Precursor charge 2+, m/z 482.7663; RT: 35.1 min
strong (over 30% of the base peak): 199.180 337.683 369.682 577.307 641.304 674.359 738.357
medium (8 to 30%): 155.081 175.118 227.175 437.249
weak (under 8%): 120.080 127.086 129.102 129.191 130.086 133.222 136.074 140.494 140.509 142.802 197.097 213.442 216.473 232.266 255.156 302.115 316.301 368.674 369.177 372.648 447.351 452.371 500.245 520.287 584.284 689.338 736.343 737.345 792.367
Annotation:
- 175.12: y1 +R
- 437.25: y3 +YV
- 584.28: y4 +M[Oxidation]
- 641.30: y5 +G
- 738.36: y6 +P
- 369.68: y6^2
- 227.18: b2 +LL
- 520.29: y4-CH4SO
- 577.31: y5-CH4SO
- 674.36: y6-CH4SO
- 337.68: y6-CH4SO^2
- 199.18: a2
- 127.09: int PG-CO
- 155.08: int PG
- 302.12: int PGM[Oxidation]
- 136.07: immonium Y
Candidate: LLPGM[Oxidation]YVR, confident
Modifications: oxidation on M5 | Chemical formula: C44H73N11O11S | Matched intensity: 87% | Bonds covered: 5 of 7 | Protein match: Efflux transporter, RND family, MFP subunit (Fjoh_4463, A5FBF0) | Location: 105-112 | Species: Flavobacterium johnsoniae | Residues whose order the peaks leave open: Y6-V7

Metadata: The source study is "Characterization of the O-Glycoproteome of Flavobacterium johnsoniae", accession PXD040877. organism=Flavobacterium johnsoniae UW101. Sample details: strain: UW101; extract: SDS-PAGE gel bands, trypsin digest. The enzyme used for digestion was trypsin. Mass spectrometer used: Orbitrap Fusion Lumos.